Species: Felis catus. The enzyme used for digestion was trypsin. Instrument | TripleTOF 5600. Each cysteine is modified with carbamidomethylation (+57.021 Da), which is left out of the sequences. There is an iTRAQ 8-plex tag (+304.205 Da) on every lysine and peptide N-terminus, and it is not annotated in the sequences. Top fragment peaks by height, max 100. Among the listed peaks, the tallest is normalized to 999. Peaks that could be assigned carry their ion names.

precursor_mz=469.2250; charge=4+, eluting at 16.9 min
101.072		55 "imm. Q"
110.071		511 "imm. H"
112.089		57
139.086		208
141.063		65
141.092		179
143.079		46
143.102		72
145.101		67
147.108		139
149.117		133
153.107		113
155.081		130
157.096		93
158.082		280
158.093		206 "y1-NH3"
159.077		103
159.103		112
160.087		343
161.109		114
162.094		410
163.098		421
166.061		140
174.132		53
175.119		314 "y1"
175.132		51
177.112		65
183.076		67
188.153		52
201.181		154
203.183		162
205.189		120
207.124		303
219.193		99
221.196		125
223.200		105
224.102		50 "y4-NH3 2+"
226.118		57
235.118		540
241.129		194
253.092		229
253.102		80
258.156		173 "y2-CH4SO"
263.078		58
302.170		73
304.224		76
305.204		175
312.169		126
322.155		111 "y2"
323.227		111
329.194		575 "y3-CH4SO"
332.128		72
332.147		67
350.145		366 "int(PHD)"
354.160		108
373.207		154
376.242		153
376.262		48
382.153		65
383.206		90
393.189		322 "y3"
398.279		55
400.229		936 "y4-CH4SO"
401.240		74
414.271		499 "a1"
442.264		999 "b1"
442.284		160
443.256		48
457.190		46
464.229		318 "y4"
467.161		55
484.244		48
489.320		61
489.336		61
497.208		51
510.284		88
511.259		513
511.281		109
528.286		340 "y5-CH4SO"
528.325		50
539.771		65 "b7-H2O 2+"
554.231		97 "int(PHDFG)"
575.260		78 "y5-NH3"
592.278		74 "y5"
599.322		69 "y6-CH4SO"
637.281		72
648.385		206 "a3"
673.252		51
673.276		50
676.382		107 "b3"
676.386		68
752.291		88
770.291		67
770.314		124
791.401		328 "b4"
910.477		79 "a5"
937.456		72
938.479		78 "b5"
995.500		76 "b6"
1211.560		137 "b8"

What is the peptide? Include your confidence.
HPHDFGTDAQAAM(+15.99)R, very high

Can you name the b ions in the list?
b1, b3, b4, b5, b6 and b8.

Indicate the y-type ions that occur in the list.
y1, y2, y3, y4 and y5.